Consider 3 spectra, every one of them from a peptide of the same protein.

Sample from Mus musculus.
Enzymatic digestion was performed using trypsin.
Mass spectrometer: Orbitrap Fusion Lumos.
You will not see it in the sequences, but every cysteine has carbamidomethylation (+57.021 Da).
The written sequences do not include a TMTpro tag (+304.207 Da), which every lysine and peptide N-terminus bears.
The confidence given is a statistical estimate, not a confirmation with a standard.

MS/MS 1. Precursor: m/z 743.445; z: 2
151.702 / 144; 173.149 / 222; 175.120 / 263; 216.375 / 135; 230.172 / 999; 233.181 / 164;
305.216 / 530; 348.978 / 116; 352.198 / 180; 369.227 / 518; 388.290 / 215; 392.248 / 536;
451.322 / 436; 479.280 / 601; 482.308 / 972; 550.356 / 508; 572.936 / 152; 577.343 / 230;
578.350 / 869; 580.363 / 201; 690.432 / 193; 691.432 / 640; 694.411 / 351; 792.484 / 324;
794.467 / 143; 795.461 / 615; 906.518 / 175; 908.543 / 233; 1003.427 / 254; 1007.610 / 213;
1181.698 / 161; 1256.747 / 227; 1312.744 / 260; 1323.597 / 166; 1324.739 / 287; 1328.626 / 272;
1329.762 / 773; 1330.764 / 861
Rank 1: SSVLTNEK, firm, 99%
Fragment assignments: {"whole tag": 305.216, "b1": 392.248, "y1": 451.322, "b2": 479.280, "a3": 550.356, "b3": 578.350, "y2": 580.363, "b4": 691.432, "y3": 694.411, "b5": 792.484, "y4": 795.461, "b6": 906.518, "y5": 908.543, "y6": 1007.610}

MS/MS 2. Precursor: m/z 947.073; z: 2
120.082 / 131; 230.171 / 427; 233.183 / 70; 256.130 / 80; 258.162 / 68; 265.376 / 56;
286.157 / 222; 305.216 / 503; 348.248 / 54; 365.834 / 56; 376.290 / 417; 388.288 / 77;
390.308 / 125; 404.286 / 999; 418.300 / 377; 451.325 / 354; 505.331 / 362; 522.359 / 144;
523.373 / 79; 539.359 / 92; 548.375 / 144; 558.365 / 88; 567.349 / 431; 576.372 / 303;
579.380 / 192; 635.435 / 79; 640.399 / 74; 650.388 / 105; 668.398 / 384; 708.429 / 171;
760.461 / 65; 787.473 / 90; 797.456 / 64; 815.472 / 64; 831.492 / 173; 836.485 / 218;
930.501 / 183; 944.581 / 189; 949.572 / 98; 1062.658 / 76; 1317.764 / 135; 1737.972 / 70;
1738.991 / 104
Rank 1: LSAPSALLQEQK, firm, 99%
Fragment assignments: {"internal SAP": 256.130, "whole tag": 305.216, "a1": 390.308, "b1": 418.300, "y1": 451.325, "b2": 505.331, "a3": 548.375, "b3-H2O": 558.365, "y7++": 567.349, "b3": 576.372, "y2": 579.380, "y9-H2O++": 650.388, "y3": 708.429, "b5": 760.461, "b6": 831.492, "y4": 836.485, "b7": 944.581, "y5": 949.572, "y6": 1062.658, "y9": 1317.764}

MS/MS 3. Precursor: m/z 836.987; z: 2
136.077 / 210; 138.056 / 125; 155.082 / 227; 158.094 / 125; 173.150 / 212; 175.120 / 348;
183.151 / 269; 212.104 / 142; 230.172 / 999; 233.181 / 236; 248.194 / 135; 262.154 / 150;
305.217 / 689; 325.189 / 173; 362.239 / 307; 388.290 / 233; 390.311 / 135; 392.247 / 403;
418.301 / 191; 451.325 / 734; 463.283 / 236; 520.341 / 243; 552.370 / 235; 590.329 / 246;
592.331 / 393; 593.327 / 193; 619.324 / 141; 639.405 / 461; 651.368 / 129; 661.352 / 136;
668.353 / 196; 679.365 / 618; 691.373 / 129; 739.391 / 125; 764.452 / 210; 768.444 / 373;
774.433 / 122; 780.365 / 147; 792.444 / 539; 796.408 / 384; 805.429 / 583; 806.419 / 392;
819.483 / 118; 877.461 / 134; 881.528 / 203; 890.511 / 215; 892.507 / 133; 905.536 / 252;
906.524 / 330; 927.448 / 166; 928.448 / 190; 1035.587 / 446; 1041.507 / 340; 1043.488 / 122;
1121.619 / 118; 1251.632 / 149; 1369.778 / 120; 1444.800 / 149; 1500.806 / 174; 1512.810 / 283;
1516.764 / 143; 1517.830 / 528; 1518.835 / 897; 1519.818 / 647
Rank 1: SAESLLESTK, firm, 99%
Fragment assignments: {"whole tag": 305.217, "b1": 392.247, "y1": 451.325, "b2": 463.283, "y2": 552.370, "b3": 592.331, "y3": 639.405, "a4": 651.368, "b4-H2O": 661.352, "b4": 679.365, "a5": 764.452, "y4": 768.444, "b5-H2O": 774.433, "b5": 792.444, "y5": 881.528, "b6": 905.536, "b8": 1121.619}
Likely also present: GPMTGGIQGPGPINMGAGGPQGPR, charge 3, m/z 836.77; its peaks: y1 175.120, b3 590.329, y7 668.353, y8 739.391, y9 796.408, b6 805.429, y10 927.448, y13 1251.632

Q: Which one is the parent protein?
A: Sorbin and SH3 domain-containing protein 1 (Sorbs1, Q62417).

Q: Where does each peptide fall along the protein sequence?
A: SSVLTNEK (332-339), LSAPSALLQEQK (532-543), SAESLLESTK (722-731).

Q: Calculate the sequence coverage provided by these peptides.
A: 30 of 1290 residues covered (2%).